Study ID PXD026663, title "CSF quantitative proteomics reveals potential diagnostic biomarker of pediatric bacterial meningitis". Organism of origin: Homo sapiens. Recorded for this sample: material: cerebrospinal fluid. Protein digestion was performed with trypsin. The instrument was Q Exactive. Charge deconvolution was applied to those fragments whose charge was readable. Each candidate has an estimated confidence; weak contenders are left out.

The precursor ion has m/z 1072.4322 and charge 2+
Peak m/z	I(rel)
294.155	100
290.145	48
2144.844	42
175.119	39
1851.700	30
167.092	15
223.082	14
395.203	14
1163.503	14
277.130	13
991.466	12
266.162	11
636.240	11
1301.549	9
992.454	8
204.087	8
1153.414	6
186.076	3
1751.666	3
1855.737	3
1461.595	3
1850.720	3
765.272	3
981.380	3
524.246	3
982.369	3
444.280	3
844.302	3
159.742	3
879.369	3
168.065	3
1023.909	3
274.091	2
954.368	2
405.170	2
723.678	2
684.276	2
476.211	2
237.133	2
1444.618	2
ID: VH(cam)TEC(cam)C(cam)HGDLLEC(cam)ADDR
Estimated probability: 0.40
Next best: (cam)-VHTEC(cam)C(cam)HGDLLEC(cam)ADDR - 0.30
Peak annotations, taking the likeliest candidate: 175.119 -> y1, 266.162 -> a2, 290.145 -> y2, 294.155 -> b2, 395.203 -> b3, 405.170 -> y3, 476.211 -> y4, 524.246 -> b4, 636.240 -> y5, 684.276 -> b5, 765.272 -> y6, 844.302 -> b6, 1153.414 -> b9, 1163.503 -> y10, 1850.720 -> y15